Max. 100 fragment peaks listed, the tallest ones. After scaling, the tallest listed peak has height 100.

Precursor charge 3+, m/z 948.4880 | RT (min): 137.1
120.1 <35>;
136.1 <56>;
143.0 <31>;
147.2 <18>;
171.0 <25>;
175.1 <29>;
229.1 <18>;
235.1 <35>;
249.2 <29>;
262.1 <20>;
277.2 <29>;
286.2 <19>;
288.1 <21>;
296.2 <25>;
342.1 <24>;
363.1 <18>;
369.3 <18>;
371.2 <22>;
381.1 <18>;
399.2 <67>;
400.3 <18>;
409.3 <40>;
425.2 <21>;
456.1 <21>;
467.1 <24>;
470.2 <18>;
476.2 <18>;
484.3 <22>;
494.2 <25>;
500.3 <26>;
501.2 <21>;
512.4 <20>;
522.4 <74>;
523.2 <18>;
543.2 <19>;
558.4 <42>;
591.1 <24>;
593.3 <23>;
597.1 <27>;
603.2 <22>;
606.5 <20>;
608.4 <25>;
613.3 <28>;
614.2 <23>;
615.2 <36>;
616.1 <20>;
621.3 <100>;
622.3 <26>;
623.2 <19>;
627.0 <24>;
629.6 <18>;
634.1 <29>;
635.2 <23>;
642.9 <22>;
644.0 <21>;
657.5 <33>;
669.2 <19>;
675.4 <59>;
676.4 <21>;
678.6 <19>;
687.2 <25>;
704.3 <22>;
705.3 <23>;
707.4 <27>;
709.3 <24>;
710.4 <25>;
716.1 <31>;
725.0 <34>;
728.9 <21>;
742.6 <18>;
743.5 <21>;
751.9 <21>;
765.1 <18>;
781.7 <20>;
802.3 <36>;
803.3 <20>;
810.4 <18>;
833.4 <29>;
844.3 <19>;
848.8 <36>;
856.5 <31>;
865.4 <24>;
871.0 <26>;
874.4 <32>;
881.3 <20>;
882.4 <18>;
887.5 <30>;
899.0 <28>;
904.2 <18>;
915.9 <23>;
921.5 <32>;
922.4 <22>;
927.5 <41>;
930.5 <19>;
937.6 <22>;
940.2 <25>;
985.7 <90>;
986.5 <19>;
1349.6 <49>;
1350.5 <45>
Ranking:
1) GIIDLTNM(ox)PPTILVPHPGGTSTPPMDR | confident, 99%
Molecular formula: C124H203N33O39S2
Error: +2.3 ppm
Share of listed intensity explained: 27%
Precursor neutral mass: 2842.442 Da
Assignments: y1 at 175.1, y5 at 615.2, y7 at 803.3, y11++ at 558.4, y13 at 1349.6, y13++ at 675.4, y14++ at 725.0, y15++ at 781.7, y19++ at 985.7, y19+++ at 657.5, b2 at 171.0, b4 at 399.2, b5 at 512.4, b6 at 613.3, b8 at 874.4, b4-H2O at 381.1, b7-NH3 at 710.4, a2 at 143.0, a4 at 371.2, b4 M+1 at 400.3, y13 M+1 at 1350.5

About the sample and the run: Proteolysis: trypsin. Fragmentation type: HCD. Fragment m/z values are accurate only to about 0.5.